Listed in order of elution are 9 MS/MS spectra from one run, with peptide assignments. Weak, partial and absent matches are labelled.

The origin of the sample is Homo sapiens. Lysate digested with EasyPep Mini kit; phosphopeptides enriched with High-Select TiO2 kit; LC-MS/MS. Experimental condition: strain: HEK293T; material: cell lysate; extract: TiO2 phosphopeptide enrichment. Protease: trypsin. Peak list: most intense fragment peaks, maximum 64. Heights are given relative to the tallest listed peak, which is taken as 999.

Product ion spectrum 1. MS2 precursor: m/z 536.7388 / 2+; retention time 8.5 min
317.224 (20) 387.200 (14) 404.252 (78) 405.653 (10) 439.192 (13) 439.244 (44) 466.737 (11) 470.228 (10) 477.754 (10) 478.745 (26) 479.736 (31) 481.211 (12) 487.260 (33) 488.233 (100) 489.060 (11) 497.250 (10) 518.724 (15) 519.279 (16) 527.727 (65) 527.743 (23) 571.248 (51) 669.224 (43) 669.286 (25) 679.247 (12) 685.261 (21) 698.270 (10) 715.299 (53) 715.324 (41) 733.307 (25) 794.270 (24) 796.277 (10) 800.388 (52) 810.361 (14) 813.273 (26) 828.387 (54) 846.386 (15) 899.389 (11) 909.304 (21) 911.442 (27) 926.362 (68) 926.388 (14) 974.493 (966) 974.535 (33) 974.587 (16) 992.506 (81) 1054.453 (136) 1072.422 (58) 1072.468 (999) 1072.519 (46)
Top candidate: RTES(ph)DSGLK
Posterior probability: 85%
Precursor error: +3.1 ppm
Explained intensity: 42%
Species: Homo sapiens
Stretches of unproven order: R1-E3
Matched peaks:
317.224 (20)[y3] 387.200 (14)[b3] 404.252 (78)[y4] 405.653 (10)[n/a] 439.192 (13)[n/a] 439.244 (44)[n/a] 466.737 (11)[n/a] 470.228 (10)[n/a] 477.754 (10)[n/a] 478.745 (26)[n/a] 479.736 (31)[n/a] 481.211 (12)[n/a] 487.260 (33)[n/a] 488.233 (100)[n/a] 489.060 (11)[n/a] 497.250 (10)[n/a] 518.724 (15)[n/a] 519.279 (16)[y5] 527.727 (65)[prec-H2O++] 527.743 (23)[n/a] 571.248 (51)[b5-H3PO4] 669.224 (43)[b5] 669.286 (25)[n/a] 679.247 (12)[n/a] 685.261 (21)[n/a] 698.270 (10)[n/a] 715.299 (53)[b7-H3PO4] 715.324 (41)[n/a] 733.307 (25)[n/a] 794.270 (24)[n/a] 796.277 (10)[n/a] 800.388 (52)[n/a] 810.361 (14)[n/a] 813.273 (26)[b7] 828.387 (54)[b8-H3PO4] 846.386 (15)[n/a] 899.389 (11)[n/a] 909.304 (21)[n/a] 911.442 (27)[n/a] 926.362 (68)[b8] 926.388 (14)[n/a] 974.493 (966)[n/a] 974.535 (33)[n/a] 974.587 (16)[n/a] 992.506 (81)[n/a] 1054.453 (136)[n/a] 1072.422 (58)[n/a] 1072.468 (999)[prec] 1072.519 (46)[n/a]

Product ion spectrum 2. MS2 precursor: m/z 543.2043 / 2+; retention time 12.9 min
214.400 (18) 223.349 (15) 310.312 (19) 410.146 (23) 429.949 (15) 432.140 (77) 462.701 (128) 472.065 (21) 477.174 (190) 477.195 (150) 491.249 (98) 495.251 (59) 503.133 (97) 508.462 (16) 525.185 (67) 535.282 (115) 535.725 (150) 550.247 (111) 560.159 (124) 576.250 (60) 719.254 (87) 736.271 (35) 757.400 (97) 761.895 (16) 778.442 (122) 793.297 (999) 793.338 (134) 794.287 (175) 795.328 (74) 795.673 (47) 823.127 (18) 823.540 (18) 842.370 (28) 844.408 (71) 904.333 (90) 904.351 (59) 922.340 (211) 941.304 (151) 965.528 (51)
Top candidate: YEGC(cam)VY(ph)SK
Posterior probability: 99%
Precursor error: +0.4 ppm
Explained intensity: 44%
Species: Homo sapiens
Stretches of unproven order: Y6-K8
Matched peaks:
214.400 (18)[n/a] 223.349 (15)[n/a] 310.312 (19)[n/a] 410.146 (23)[n/a] 429.949 (15)[n/a] 432.140 (77)[n/a] 462.701 (128)[n/a] 472.065 (21)[n/a] 477.174 (190)[y3] 477.195 (150)[n/a] 491.249 (98)[n/a] 495.251 (59)[n/a] 503.133 (97)[n/a] 508.462 (16)[n/a] 525.185 (67)[n/a] 535.282 (115)[n/a] 535.725 (150)[n/a] 550.247 (111)[n/a] 560.159 (124)[internal GC(cam)VY(ph)] 576.250 (60)[y4] 719.254 (87)[y5-NH3] 736.271 (35)[y5] 757.400 (97)[n/a] 761.895 (16)[n/a] 778.442 (122)[n/a] 793.297 (999)[y6] 793.338 (134)[n/a] 794.287 (175)[n/a] 795.328 (74)[n/a] 795.673 (47)[n/a] 823.127 (18)[n/a] 823.540 (18)[n/a] 842.370 (28)[n/a] 844.408 (71)[n/a] 904.333 (90)[y7-H2O] 904.351 (59)[n/a] 922.340 (211)[y7] 941.304 (151)[n/a] 965.528 (51)[n/a]

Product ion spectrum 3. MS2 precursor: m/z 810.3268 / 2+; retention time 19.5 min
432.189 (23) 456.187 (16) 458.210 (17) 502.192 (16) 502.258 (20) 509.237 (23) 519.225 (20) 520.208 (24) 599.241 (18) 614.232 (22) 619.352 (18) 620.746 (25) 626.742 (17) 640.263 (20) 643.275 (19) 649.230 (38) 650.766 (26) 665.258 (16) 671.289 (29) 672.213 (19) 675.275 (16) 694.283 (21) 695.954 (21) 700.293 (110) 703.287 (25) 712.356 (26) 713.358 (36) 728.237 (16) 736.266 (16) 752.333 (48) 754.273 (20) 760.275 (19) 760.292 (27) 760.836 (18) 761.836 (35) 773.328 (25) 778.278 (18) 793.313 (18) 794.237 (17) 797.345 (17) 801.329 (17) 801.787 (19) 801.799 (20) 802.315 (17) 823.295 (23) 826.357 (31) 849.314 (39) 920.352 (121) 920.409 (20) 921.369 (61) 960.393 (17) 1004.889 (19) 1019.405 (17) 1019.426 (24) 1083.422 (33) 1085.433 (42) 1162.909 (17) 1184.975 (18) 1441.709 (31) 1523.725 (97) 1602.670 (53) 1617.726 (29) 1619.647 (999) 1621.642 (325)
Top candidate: GTSQYYPSY(ph)SGSSR
Posterior probability: 50%
Could also be: GTSQYYPSYSGS(ph)SR 15%; GTSQYYPSYS(ph)GSSR 10%; GTSQYYPSYSGSS(ph)R 10%
Species: Homo sapiens
Matched peaks (top candidate):
432.189 (23)[n/a] 456.187 (16)[n/a] 458.210 (17)[n/a] 502.192 (16)[n/a] 502.258 (20)[n/a] 509.237 (23)[n/a] 519.225 (20)[b5-H2O] 520.208 (24)[b5-NH3] 599.241 (18)[n/a] 614.232 (22)[n/a] 619.352 (18)[n/a] 620.746 (25)[n/a] 626.742 (17)[n/a] 640.263 (20)[n/a] 643.275 (19)[n/a] 649.230 (38)[n/a] 650.766 (26)[n/a] 665.258 (16)[n/a] 671.289 (29)[n/a] 672.213 (19)[n/a] 675.275 (16)[n/a] 694.283 (21)[n/a] 695.954 (21)[n/a] 700.293 (110)[b6] 703.287 (25)[n/a] 712.356 (26)[n/a] 713.358 (36)[n/a] 728.237 (16)[n/a] 736.266 (16)[y6] 752.333 (48)[n/a] 754.273 (20)[n/a] 760.275 (19)[n/a] 760.292 (27)[n/a] 760.836 (18)[n/a] 761.836 (35)[n/a] 773.328 (25)[n/a] 778.278 (18)[n/a] 793.313 (18)[n/a] 794.237 (17)[n/a] 797.345 (17)[b7] 801.329 (17)[n/a] 801.787 (19)[n/a] 801.799 (20)[n/a] 802.315 (17)[n/a] 823.295 (23)[y7] 826.357 (31)[n/a] 849.314 (39)[n/a] 920.352 (121)[y8] 920.409 (20)[n/a] 921.369 (61)[n/a] 960.393 (17)[n/a] 1004.889 (19)[n/a] 1019.405 (17)[n/a] 1019.426 (24)[n/a] 1083.422 (33)[y9] 1085.433 (42)[n/a] 1162.909 (17)[n/a] 1184.975 (18)[n/a] 1441.709 (31)[n/a] 1523.725 (97)[n/a] 1602.670 (53)[n/a] 1617.726 (29)[n/a] 1619.647 (999)[n/a] 1621.642 (325)[n/a]

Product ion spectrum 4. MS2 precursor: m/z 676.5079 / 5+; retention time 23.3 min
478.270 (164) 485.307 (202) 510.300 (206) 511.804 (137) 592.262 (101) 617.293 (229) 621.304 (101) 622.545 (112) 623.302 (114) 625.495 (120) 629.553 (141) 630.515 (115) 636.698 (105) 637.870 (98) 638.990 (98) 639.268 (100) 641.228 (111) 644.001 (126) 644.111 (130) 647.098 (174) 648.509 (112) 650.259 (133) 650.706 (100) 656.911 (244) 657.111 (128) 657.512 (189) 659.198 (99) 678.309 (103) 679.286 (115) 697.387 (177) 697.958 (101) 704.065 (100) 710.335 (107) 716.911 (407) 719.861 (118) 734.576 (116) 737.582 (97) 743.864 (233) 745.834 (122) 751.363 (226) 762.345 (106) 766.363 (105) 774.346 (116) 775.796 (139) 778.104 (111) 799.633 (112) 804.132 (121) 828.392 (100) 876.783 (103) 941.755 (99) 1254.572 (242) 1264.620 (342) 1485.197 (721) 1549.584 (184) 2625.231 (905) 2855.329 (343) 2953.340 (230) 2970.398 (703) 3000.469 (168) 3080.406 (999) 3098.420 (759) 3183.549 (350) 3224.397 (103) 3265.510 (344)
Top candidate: S(ph)LENETLNKEEDC(cam)HS(ph)PTSKPPKPDQPLK
Posterior probability: 60%
Could also be: SLENET(ph)LNKEEDC(cam)HS(ph)PTSKPPKPDQPLK 20%; S(ph)LENET(ph)LNKEEDC(cam)HSPTSKPPKPDQPLK 10%
Species: Homo sapiens
Matched peaks (top candidate):
478.270 (164)[y13+++] 485.307 (202)[y4] 510.300 (206)[y9++] 511.804 (137)[n/a] 592.262 (101)[n/a] 617.293 (229)[n/a] 621.304 (101)[n/a] 622.545 (112)[n/a] 623.302 (114)[n/a] 625.495 (120)[n/a] 629.553 (141)[n/a] 630.515 (115)[n/a] 636.698 (105)[n/a] 637.870 (98)[n/a] 638.990 (98)[n/a] 639.268 (100)[n/a] 641.228 (111)[n/a] 644.001 (126)[n/a] 644.111 (130)[n/a] 647.098 (174)[n/a] 648.509 (112)[n/a] 650.259 (133)[n/a] 650.706 (100)[n/a] 656.911 (244)[prec-H3PO4^5] 657.111 (128)[prec-H3PO4^5 isotope] 657.512 (189)[n/a] 659.198 (99)[n/a] 678.309 (103)[n/a] 679.286 (115)[n/a] 697.387 (177)[y6] 697.958 (101)[n/a] 704.065 (100)[n/a] 710.335 (107)[n/a] 716.911 (407)[y13++] 719.861 (118)[n/a] 734.576 (116)[n/a] 737.582 (97)[n/a] 743.864 (233)[n/a] 745.834 (122)[n/a] 751.363 (226)[n/a] 762.345 (106)[n/a] 766.363 (105)[n/a] 774.346 (116)[n/a] 775.796 (139)[n/a] 778.104 (111)[n/a] 799.633 (112)[n/a] 804.132 (121)[n/a] 828.392 (100)[n/a] 876.783 (103)[n/a] 941.755 (99)[n/a] 1254.572 (242)[n/a] 1264.620 (342)[n/a] 1485.197 (721)[y25++] 1549.584 (184)[n/a] 2625.231 (905)[y22] 2855.329 (343)[y24] 2953.340 (230)[n/a] 2970.398 (703)[n/a] 3000.469 (168)[y26-H3PO4] 3080.406 (999)[y26-H2O] 3098.420 (759)[y26] 3183.549 (350)[n/a] 3224.397 (103)[n/a] 3265.510 (344)[n/a]

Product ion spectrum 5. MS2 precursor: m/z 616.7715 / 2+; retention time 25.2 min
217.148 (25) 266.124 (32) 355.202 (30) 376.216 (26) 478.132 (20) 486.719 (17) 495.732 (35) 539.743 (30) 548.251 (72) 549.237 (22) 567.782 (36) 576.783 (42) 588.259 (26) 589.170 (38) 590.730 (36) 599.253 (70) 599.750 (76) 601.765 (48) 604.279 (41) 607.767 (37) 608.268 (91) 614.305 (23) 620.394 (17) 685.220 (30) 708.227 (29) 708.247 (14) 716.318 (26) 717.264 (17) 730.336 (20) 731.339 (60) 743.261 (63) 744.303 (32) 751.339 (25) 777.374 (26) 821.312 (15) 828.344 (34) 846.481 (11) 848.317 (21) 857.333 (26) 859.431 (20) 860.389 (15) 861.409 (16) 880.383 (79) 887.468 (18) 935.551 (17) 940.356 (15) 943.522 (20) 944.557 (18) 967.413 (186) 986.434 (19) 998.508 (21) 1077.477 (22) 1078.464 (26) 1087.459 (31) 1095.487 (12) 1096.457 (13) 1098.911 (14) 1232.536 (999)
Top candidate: HQSFY(ph)IETK
Posterior probability: 99%
Precursor error: +0.8 ppm
Explained intensity: 57%
Species: Homo sapiens
Stretches of unproven order: F4-Y5, I6-K9
Matched peaks:
217.148 (25)[n/a] 266.124 (32)[b2] 355.202 (30)[n/a] 376.216 (26)[n/a] 478.132 (20)[n/a] 486.719 (17)[n/a] 495.732 (35)[n/a] 539.743 (30)[n/a] 548.251 (72)[y8++] 549.237 (22)[n/a] 567.782 (36)[prec-H3PO4++] 576.783 (42)[n/a] 588.259 (26)[n/a] 589.170 (38)[n/a] 590.730 (36)[n/a] 599.253 (70)[n/a] 599.750 (76)[n/a] 601.765 (48)[n/a] 604.279 (41)[n/a] 607.767 (37)[prec-H2O++] 608.268 (91)[prec-NH3++] 614.305 (23)[n/a] 620.394 (17)[n/a] 685.220 (30)[n/a] 708.227 (29)[n/a] 708.247 (14)[n/a] 716.318 (26)[n/a] 717.264 (17)[n/a] 730.336 (20)[n/a] 731.339 (60)[n/a] 743.261 (63)[b5] 744.303 (32)[n/a] 751.339 (25)[n/a] 777.374 (26)[n/a] 821.312 (15)[n/a] 828.344 (34)[n/a] 846.481 (11)[n/a] 848.317 (21)[n/a] 857.333 (26)[n/a] 859.431 (20)[n/a] 860.389 (15)[n/a] 861.409 (16)[n/a] 880.383 (79)[y6] 887.468 (18)[n/a] 935.551 (17)[n/a] 940.356 (15)[n/a] 943.522 (20)[n/a] 944.557 (18)[n/a] 967.413 (186)[y7] 986.434 (19)[n/a] 998.508 (21)[n/a] 1077.477 (22)[y8-H2O] 1078.464 (26)[y8-NH3] 1087.459 (31)[n/a] 1095.487 (12)[y8] 1096.457 (13)[n/a] 1098.911 (14)[n/a] 1232.536 (999)[prec]

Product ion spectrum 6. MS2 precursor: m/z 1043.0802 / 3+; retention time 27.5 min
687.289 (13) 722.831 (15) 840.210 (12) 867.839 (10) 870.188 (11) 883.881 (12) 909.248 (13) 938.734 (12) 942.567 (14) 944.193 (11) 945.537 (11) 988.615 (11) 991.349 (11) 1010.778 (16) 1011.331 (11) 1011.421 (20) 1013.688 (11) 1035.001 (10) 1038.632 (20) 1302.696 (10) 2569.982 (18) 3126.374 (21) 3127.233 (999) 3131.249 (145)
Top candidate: ALFKPPEDS(ph)QDDESDSDAEEEQT(ph)TKR
Posterior probability: 10%
Could also be: ALFKPPEDS(ph)QDDESDS(ph)DAEEEQTTKR 10%; ALFKPPEDS(ph)QDDESDSDAEEEQTT(ph)KR 10%; ALFKPPEDSQDDES(ph)DS(ph)DAEEEQTTKR 5%
Matched peaks (top candidate):
687.289 (13)[y11++] 722.831 (15)[n/a] 840.210 (12)[n/a] 867.839 (10)[n/a] 870.188 (11)[n/a] 883.881 (12)[n/a] 909.248 (13)[n/a] 938.734 (12)[n/a] 942.567 (14)[n/a] 944.193 (11)[n/a] 945.537 (11)[n/a] 988.615 (11)[n/a] 991.349 (11)[n/a] 1010.778 (16)[n/a] 1011.331 (11)[n/a] 1011.421 (20)[n/a] 1013.688 (11)[n/a] 1035.001 (10)[n/a] 1038.632 (20)[n/a] 1302.696 (10)[n/a] 2569.982 (18)[y22-H3PO4] 3126.374 (21)[n/a] 3127.233 (999)[prec] 3131.249 (145)[n/a]

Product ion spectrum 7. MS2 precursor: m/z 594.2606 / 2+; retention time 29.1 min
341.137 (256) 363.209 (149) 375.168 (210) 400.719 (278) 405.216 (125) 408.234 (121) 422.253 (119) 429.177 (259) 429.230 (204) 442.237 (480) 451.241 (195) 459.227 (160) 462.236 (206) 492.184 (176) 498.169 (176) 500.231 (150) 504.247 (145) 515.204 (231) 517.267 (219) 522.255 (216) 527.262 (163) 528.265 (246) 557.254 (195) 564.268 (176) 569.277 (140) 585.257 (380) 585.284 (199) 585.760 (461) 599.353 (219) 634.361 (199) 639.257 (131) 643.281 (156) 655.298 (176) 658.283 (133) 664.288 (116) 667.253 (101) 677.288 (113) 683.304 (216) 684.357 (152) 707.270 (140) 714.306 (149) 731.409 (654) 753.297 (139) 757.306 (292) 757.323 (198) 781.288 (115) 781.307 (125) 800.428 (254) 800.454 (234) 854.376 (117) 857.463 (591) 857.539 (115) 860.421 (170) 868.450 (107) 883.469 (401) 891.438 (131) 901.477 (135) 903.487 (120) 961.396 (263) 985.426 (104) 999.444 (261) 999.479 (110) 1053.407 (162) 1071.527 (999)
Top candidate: GMTS(ph)PINPYK
Posterior probability: 99%
Precursor error: -2.3 ppm
Explained intensity: 30%
Species: Homo sapiens
Stretches of unproven order: G1-M2, T3-S4, P8-K10
Matched peaks:
341.137 (256)[n/a] 363.209 (149)[n/a] 375.168 (210)[internal NPY] 400.719 (278)[y7-H3PO4++] 405.216 (125)[n/a] 408.234 (121)[n/a] 422.253 (119)[n/a] 429.177 (259)[n/a] 429.230 (204)[n/a] 442.237 (480)[n/a] 451.241 (195)[y8-H3PO4++] 459.227 (160)[n/a] 462.236 (206)[n/a] 492.184 (176)[internal S(ph)PIN] 498.169 (176)[n/a] 500.231 (150)[y8++] 504.247 (145)[y4-NH3] 515.204 (231)[n/a] 517.267 (219)[n/a] 522.255 (216)[n/a] 527.262 (163)[n/a] 528.265 (246)[n/a] 557.254 (195)[n/a] 564.268 (176)[n/a] 569.277 (140)[b6-H3PO4] 585.257 (380)[prec-H2O++] 585.284 (199)[n/a] 585.760 (461)[prec-NH3++] 599.353 (219)[n/a] 634.361 (199)[y5] 639.257 (131)[a6] 643.281 (156)[n/a] 655.298 (176)[n/a] 658.283 (133)[n/a] 664.288 (116)[n/a] 667.253 (101)[b6] 677.288 (113)[n/a] 683.304 (216)[n/a] 684.357 (152)[n/a] 707.270 (140)[n/a] 714.306 (149)[n/a] 731.409 (654)[y6] 753.297 (139)[a7] 757.306 (292)[n/a] 757.323 (198)[n/a] 781.288 (115)[b7] 781.307 (125)[n/a] 800.428 (254)[y7-H3PO4] 800.454 (234)[n/a] 854.376 (117)[n/a] 857.463 (591)[n/a] 857.539 (115)[n/a] 860.421 (170)[n/a] 868.450 (107)[n/a] 883.469 (401)[n/a] 891.438 (131)[n/a] 901.477 (135)[y8-H3PO4] 903.487 (120)[n/a] 961.396 (263)[n/a] 985.426 (104)[n/a] 999.444 (261)[y8] 999.479 (110)[n/a] 1053.407 (162)[n/a] 1071.527 (999)[n/a]

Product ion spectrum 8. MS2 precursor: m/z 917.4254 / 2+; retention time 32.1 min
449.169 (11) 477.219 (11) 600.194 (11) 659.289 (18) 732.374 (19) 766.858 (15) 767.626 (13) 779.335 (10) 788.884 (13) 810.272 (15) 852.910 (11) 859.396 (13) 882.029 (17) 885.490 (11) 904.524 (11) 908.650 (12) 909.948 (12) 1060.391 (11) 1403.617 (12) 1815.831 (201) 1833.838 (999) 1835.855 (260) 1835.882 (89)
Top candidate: EELGFRPEY(ph)SASQLK
Posterior probability: 30%
Could also be: EELGFRPEYS(ph)ASQLK 15%; EELGFRPEYSAS(ph)QLK 15%
Matched peaks (top candidate):
449.169 (11)[n/a] 477.219 (11)[n/a] 600.194 (11)[n/a] 659.289 (18)[n/a] 732.374 (19)[b6] 766.858 (15)[n/a] 767.626 (13)[n/a] 779.335 (10)[n/a] 788.884 (13)[n/a] 810.272 (15)[n/a] 852.910 (11)[y14++] 859.396 (13)[n/a] 882.029 (17)[n/a] 885.490 (11)[n/a] 904.524 (11)[n/a] 908.650 (12)[n/a] 909.948 (12)[n/a] 1060.391 (11)[n/a] 1403.617 (12)[n/a] 1815.831 (201)[n/a] 1833.838 (999)[prec] 1835.855 (260)[n/a] 1835.882 (89)[n/a]

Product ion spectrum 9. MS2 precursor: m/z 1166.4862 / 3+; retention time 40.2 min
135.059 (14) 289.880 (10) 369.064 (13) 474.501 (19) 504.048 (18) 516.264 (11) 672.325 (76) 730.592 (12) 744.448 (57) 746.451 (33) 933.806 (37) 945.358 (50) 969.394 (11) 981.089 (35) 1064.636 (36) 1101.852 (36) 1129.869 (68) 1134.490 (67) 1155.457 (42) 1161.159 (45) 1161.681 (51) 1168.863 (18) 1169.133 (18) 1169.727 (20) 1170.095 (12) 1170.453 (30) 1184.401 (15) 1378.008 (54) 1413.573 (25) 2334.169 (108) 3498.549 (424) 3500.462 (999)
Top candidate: ARTDEVPAGGSRS(ph)EAEDEDDEDY(ph)VPYVPLR
Posterior probability: 25%
Could also be: ARTDEVPAGGS(ph)RSEAEDEDDEDY(ph)VPYVPLR 25%
Matched peaks (top candidate):
135.059 (14)[n/a] 289.880 (10)[n/a] 369.064 (13)[n/a] 474.501 (19)[n/a] 504.048 (18)[n/a] 516.264 (11)[n/a] 672.325 (76)[b6] 730.592 (12)[n/a] 744.448 (57)[y6] 746.451 (33)[n/a] 933.806 (37)[n/a] 945.358 (50)[n/a] 969.394 (11)[b18++] 981.089 (35)[n/a] 1064.636 (36)[n/a] 1101.852 (36)[n/a] 1129.869 (68)[n/a] 1134.490 (67)[n/a] 1155.457 (42)[n/a] 1161.159 (45)[n/a] 1161.681 (51)[n/a] 1168.863 (18)[n/a] 1169.133 (18)[n/a] 1169.727 (20)[n/a] 1170.095 (12)[n/a] 1170.453 (30)[n/a] 1184.401 (15)[n/a] 1378.008 (54)[n/a] 1413.573 (25)[y24++] 2334.169 (108)[n/a] 3498.549 (424)[n/a] 3500.462 (999)[n/a]